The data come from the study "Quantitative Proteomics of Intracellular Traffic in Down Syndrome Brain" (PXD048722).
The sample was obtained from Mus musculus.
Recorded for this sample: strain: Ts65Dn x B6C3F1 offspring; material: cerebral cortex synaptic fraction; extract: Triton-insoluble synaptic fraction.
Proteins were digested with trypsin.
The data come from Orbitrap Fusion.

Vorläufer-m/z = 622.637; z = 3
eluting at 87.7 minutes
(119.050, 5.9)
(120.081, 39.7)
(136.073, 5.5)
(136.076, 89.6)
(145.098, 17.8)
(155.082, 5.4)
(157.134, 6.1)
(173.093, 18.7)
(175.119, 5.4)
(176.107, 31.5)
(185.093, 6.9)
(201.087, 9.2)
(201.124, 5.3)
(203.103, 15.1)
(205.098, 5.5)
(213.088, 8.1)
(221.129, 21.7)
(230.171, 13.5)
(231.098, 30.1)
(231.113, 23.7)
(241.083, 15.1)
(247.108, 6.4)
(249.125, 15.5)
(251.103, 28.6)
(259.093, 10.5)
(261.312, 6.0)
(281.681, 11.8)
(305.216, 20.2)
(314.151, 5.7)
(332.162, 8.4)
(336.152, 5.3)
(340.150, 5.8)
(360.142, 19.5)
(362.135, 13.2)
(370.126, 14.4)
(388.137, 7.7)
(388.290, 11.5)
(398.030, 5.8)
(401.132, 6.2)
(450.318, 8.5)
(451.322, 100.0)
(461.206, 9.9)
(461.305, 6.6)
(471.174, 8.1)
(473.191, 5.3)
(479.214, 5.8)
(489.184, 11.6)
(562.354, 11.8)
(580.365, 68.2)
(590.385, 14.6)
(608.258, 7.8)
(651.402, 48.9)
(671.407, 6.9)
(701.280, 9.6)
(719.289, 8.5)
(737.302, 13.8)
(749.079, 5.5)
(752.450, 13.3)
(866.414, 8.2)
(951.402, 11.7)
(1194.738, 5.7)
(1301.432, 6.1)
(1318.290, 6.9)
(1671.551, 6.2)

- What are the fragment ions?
  y1+ (451.322) | y2+ (580.365) | y3+ (651.402) | y4+ (752.450) | b2+ (249.125) | b4+ (479.214) | b5+ (608.258) | b6+ (737.302) | b8+ (951.402) | y2-H2O+ (562.354) | y2-H2O++ (281.681) | b2-H2O+ (231.113) | b3-H2O+ (332.162) | b4-H2O+ (461.206) | b6-H2O+ (719.289) | a2+ (221.129) | TA-CO internal (145.098) | TA-H2O internal (155.082) | TA internal (173.093) | TT-H2O internal (185.093) | AE internal (201.087) | TT internal (203.103) | TE-H2O internal (213.088) | TE internal (231.098) | EE-H2O internal (241.083) | EE internal (259.093) | TEE internal (360.142) | EEE-H2O internal (370.126) | EEE internal (388.137) | EEVD internal (473.191) | TEEE internal (489.184) | immonium F (120.081) | immonium Y (136.076) | whole tag (305.216)

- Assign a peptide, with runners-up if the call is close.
  FTTEEEVDYTAEK[TMTpro]
Posterior probability: 0.99

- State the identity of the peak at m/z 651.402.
  It is y3+ at m/z 651.402: the last 3 residues (AEK), charge 1+.

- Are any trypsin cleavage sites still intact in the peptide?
  Zero missed sites.